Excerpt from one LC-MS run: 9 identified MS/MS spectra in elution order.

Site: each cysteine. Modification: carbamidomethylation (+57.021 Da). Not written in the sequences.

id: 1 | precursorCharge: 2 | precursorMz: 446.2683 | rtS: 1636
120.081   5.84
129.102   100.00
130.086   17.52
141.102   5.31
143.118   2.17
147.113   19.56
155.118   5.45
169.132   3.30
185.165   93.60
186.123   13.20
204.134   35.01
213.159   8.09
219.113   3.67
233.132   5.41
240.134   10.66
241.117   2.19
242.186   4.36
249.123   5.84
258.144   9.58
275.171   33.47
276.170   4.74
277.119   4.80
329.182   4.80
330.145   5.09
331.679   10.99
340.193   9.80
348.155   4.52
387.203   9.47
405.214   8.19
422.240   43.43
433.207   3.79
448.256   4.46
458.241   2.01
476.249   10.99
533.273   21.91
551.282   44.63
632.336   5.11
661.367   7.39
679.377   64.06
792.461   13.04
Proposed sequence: VIKEFAGK, probability 0.99
Mods: none
Elemental formula: C42H70N10O11
Theoretical neutral mass: 890.5226 Da
Precursor error: -0.6 ppm
Assigned peaks: 147.11: y1 | 204.13: y2 | 275.17: y3 | 422.24: y4 | 551.28: y5 | 679.38: y6 | 340.19: y6++ | 792.46: y7 | 213.16: b2 | 129.10: y1-H2O | 130.09: y1-NH3 | 186.12: y2-H2O | 258.14: y3-NH3 | 405.21: y4-NH3 | 533.27: y5-H2O | 661.37: y6-H2O | 331.68: y6-NH3++ | 185.17: a2 | 219.11: int. FA | 242.19: int. IK | 249.12: int. EF-CO | 277.12: int. EF | 330.15: int. EFA-H2O | 348.16: int. EFA | 476.25: int. KEFA | 120.08: imm F

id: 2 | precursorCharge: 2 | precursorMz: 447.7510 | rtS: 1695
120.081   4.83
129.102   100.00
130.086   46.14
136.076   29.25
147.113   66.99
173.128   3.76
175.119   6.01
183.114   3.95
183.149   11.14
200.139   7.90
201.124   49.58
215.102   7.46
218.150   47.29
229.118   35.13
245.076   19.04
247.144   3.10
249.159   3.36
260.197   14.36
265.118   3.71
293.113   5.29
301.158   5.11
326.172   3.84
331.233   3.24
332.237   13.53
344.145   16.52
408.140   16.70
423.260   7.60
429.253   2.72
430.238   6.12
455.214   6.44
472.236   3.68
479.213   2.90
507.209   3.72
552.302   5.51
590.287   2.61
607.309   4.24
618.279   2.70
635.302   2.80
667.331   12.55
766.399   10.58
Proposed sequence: KVDEYLK, probability 0.99
Mods: none
Elemental formula: C41H67N9O13
Theoretical neutral mass: 893.4858 Da
Precursor error: +1.8 ppm
Assigned peaks: 147.11: y1 | 260.20: y2 | 423.26: y3 | 552.30: y4 | 667.33: y5 | 766.40: y6 | 472.24: b4 | 635.30: b5 | 129.10: y1-H2O | 130.09: y1-NH3 | 326.17: b3-NH3 | 455.21: b4-NH3 | 618.28: b5-NH3 | 607.31: a5 | 344.15: int. VDE | 408.14: int. DEY | 507.21: int. VDEY | 136.08: imm Y

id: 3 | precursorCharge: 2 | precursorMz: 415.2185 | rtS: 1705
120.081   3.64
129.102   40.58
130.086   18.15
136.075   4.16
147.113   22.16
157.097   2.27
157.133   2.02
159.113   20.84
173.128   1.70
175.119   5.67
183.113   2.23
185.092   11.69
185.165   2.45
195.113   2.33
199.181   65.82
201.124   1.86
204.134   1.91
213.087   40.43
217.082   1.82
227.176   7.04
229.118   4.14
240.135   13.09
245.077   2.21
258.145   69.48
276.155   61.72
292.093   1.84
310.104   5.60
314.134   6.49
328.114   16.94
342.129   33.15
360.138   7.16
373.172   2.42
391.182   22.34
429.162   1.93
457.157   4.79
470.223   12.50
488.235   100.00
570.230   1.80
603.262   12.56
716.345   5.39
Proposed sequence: ILDPDEK, probability 0.99
Mods: none
Elemental formula: C36H60N8O14
Theoretical neutral mass: 828.4229 Da
Precursor error: -0.5 ppm
Assigned peaks: 147.11: y1 | 276.16: y2 | 391.18: y3 | 488.24: y4 | 603.26: y5 | 716.35: y6 | 227.18: b2 | 129.10: y1-H2O | 130.09: y1-NH3 | 258.15: y2-H2O | 373.17: y3-H2O | 470.22: y4-H2O | 199.18: a2 | 185.09: int. DP-CO | 201.12: int. LD-CO | 213.09: int. DP | 217.08: int. DE-CO | 229.12: int. LD | 245.08: int. DE | 328.11: int. DPD | 342.13: int. PDE | 457.16: int. DPDE

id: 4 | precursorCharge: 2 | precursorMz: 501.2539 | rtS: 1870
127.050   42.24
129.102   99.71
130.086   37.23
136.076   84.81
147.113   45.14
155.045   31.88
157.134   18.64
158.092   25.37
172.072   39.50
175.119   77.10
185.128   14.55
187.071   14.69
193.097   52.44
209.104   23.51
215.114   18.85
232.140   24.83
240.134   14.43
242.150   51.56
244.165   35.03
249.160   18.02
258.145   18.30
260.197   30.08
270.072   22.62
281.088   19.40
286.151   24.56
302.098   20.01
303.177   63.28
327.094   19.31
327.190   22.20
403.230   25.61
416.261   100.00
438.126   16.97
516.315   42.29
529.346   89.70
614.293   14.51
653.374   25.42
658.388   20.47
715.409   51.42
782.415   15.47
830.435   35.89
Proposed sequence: GNDGEIIAGR, probability 0.99
Mods: none
Elemental formula: C40H68N14O16
Theoretical neutral mass: 1000.4938 Da
Precursor error: -0.5 ppm
Assigned peaks: 175.12: y1 | 232.14: y2 | 303.18: y3 | 416.26: y4 | 529.35: y5 | 658.39: y6 | 715.41: y7 | 830.44: y8 | 172.07: b2 | 158.09: y1-NH3 | 215.11: y2-NH3 | 286.15: y3-NH3 | 155.05: b2-NH3 | 270.07: b3-NH3 | 327.09: b4-NH3 | 157.13: int. IA-CO | 185.13: int. IA | 187.07: int. GE | 242.15: int. IAG | 302.10: int. DGE

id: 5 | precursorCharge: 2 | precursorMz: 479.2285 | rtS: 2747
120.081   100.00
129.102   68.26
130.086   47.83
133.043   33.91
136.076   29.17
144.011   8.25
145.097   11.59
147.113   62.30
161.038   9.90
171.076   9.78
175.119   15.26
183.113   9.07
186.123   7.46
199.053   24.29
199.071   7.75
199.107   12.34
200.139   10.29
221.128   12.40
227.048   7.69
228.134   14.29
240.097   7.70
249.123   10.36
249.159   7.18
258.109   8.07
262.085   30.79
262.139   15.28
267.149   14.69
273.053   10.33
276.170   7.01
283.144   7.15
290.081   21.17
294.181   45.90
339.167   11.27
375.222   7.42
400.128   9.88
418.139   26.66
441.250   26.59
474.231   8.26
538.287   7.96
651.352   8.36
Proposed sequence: CEQVFFK, probability 0.99
Mods: only the fixed ones
Elemental formula: C44H64N10O12S
Theoretical neutral mass: 956.4426 Da
Precursor error: -0.1 ppm
Assigned peaks: 147.11: y1 | 294.18: y2 | 441.25: y3 | 290.08: b2 | 418.14: b3 | 129.10: y1-H2O | 130.09: y1-NH3 | 276.17: y2-H2O | 651.35: y5-NH3 | 400.13: b3-H2O | 133.04: a1 | 262.09: a2 | 200.14: int. QV-CO | 228.13: int. QV | 240.10: int. EQ-H2O | 258.11: int. EQ | 120.08: imm F

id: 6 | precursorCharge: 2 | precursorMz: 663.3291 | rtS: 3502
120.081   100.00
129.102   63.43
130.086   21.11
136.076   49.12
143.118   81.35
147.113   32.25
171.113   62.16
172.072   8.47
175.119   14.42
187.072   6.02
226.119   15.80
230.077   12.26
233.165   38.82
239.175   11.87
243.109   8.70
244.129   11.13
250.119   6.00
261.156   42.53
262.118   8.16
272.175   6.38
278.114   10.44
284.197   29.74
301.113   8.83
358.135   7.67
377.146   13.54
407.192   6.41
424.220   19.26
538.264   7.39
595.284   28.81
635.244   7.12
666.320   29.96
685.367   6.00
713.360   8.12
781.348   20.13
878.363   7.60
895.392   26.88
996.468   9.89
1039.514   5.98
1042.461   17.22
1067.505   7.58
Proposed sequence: GLLFNDAGNYNK, probability 0.99
Mods: none
Elemental formula: C59H88N16O19
Theoretical neutral mass: 1324.6412 Da
Precursor error: +1.9 ppm
Assigned peaks: 147.11: y1 | 261.16: y2 | 424.22: y3 | 538.26: y4 | 595.28: y5 | 666.32: y6 | 781.35: y7 | 895.39: y8 | 1042.46: y9 | 171.11: b2 | 284.20: b3 | 129.10: y1-H2O | 130.09: y1-NH3 | 244.13: y2-NH3 | 407.19: y3-NH3 | 878.36: y8-NH3 | 713.36: b7-H2O | 143.12: a2 | 172.07: int. GN | 187.07: int. DA | 230.08: int. ND | 243.11: int. AGN | 250.12: int. NY-CO | 262.12: int. FN | 278.11: int. NY | 301.11: int. NDA | 358.14: int. NDAG | 377.15: int. FND | 120.08: imm F | 136.08: imm Y

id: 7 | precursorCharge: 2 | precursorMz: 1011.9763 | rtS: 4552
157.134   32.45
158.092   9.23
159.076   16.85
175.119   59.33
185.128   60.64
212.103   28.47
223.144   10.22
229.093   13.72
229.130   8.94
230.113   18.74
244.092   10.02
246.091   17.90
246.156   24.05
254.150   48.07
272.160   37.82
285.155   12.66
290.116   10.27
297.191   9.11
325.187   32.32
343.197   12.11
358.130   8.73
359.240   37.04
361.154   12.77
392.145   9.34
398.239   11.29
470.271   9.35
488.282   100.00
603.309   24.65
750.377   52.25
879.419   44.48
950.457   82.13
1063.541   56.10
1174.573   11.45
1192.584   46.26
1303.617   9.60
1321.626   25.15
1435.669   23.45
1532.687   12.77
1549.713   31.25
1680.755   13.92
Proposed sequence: IASAMNNEELAEFDELAR, probability 0.99
Mods: none
Elemental formula: C85H135N23O32S
Theoretical neutral mass: 2021.9364 Da
Precursor error: +0.8 ppm
Assigned peaks: 175.12: y1 | 246.16: y2 | 359.24: y3 | 488.28: y4 | 603.31: y5 | 750.38: y6 | 879.42: y7 | 950.46: y8 | 1063.54: y9 | 1192.58: y10 | 1321.63: y11 | 1435.67: y12 | 1549.71: y13 | 1680.76: y14 | 185.13: b2 | 272.16: b3 | 343.20: b4 | 158.09: y1-NH3 | 229.13: y2-NH3 | 470.27: y4-H2O | 1174.57: y10-H2O | 1303.62: y11-H2O | 1532.69: y13-NH3 | 254.15: b3-H2O | 325.19: b4-H2O | 157.13: a2 | 159.08: int. AS | 212.10: int. ASA-H2O | 229.09: int. NN | 230.11: int. ASA | 244.09: int. NE | 246.09: int. MN | 290.12: int. SAM | 361.15: int. ASAM | 392.15: int. EFD

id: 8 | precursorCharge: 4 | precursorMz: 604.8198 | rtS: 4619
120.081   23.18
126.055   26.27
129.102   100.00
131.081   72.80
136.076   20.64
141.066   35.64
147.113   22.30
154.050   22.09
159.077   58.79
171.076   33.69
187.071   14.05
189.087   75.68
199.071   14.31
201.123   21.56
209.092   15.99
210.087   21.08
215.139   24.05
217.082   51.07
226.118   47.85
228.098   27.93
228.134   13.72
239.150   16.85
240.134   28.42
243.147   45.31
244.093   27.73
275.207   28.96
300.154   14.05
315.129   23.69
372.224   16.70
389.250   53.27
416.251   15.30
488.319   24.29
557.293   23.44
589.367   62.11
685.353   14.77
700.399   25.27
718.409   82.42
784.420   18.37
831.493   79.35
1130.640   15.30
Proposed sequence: GTSEGDAAVQKEIDAIIETVNKK, probability 0.90
Mods: none
Elemental formula: C102H174N28O39
Theoretical neutral mass: 2415.2493 Da
Precursor error: +0.3 ppm
Assigned peaks: 147.11: y1 | 275.21: y2 | 389.25: y3 | 488.32: y4 | 589.37: y5 | 718.41: y6 | 831.49: y7 | 416.25: y7++ | 1130.64: y10 | 159.08: b2 | 129.10: y1-H2O | 372.22: y3-NH3 | 700.40: y6-H2O | 141.07: b2-H2O | 228.10: b3-H2O | 131.08: a2 | 171.08: int. TS-H2O | 187.07: int. EG | 189.09: int. TS | 199.07: int. SE-H2O | 201.12: int. TV | 217.08: int. SE | 228.13: int. VQ | 243.15: int. NK | 244.09: int. GDA | 300.15: int. IDA | 315.13: int. GDAA

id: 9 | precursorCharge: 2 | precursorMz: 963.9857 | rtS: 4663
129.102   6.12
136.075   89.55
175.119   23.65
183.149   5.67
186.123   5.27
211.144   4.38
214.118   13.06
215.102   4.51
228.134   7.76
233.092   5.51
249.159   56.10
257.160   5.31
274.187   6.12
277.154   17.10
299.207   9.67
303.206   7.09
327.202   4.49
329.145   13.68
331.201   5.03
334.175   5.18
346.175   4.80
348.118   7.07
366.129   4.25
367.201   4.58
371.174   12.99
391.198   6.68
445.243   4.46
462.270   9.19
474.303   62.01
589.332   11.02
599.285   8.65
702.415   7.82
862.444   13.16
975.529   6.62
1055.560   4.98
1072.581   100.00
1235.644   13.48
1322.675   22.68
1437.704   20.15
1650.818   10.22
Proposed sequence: YLGGVDSYPLCIDSIVR, probability 0.99
Mods: only the fixed ones
Elemental formula: C86H135N21O27S
Theoretical neutral mass: 1925.9557 Da
Precursor error: +0.6 ppm
Assigned peaks: 175.12: y1 | 274.19: y2 | 474.30: y4 | 589.33: y5 | 702.42: y6 | 862.44: y7 | 975.53: y8 | 1072.58: y9 | 1235.64: y10 | 1322.68: y11 | 1437.70: y12 | 1650.82: y15 | 277.15: b2 | 334.18: b3 | 391.20: b4 | 257.16: y2-NH3 | 1055.56: y9-NH3 | 249.16: a2 | 183.15: int. PL-CO | 211.14: int. PL | 214.12: int. GGV | 215.10: int. VD | 228.13: int. LGG | 327.20: int. LGGV | 329.15: int. GGVD | 348.12: int. DSY-H2O | 366.13: int. DSY | 371.17: int. PLC | 599.29: int. PLCID | 136.08: imm Y

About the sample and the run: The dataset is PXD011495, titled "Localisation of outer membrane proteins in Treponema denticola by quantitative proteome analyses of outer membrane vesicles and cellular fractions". This sample is of Treponema denticola ATCC 35405 origin. Conditions of this sample: strain: ATCC 35405. Enzymatic digestion was performed using trypsin. Spectrometer: Q Exactive.